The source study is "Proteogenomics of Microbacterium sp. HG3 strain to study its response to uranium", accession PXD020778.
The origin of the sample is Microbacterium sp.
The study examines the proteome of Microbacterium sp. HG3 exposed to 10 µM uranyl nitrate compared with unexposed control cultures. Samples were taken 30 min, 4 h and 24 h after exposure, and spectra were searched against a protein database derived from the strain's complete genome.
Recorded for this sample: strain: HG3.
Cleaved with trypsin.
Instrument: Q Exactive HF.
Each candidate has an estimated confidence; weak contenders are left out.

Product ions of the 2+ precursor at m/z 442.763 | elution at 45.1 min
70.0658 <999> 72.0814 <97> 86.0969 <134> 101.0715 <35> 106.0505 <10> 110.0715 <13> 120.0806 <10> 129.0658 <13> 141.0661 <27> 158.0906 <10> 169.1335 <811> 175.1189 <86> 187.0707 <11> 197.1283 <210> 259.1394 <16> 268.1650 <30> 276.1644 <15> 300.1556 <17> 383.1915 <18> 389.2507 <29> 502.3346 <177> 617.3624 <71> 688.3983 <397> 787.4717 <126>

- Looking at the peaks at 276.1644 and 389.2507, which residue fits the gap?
  The peaks are 113.0863 apart, matching leucine or isoleucine (L/I) with residue mass 113.0841.

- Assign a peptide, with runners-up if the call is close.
  PVADLLTR (prob. 0.99)

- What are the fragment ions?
  immonium P: 70.0658
immonium V: 72.0814
immonium L/I: 86.0969
y1-NH3: 158.0906
a2: 169.1335
y1: 175.1189
AD internal: 187.0707
b2: 197.1283
y2-NH3: 259.1394
b3: 268.1650
y2: 276.1644
ADL internal: 300.1556
b4: 383.1915
y3: 389.2507
y4: 502.3346
y5: 617.3624
y6: 688.3983
y7: 787.4717

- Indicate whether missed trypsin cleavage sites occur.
  None.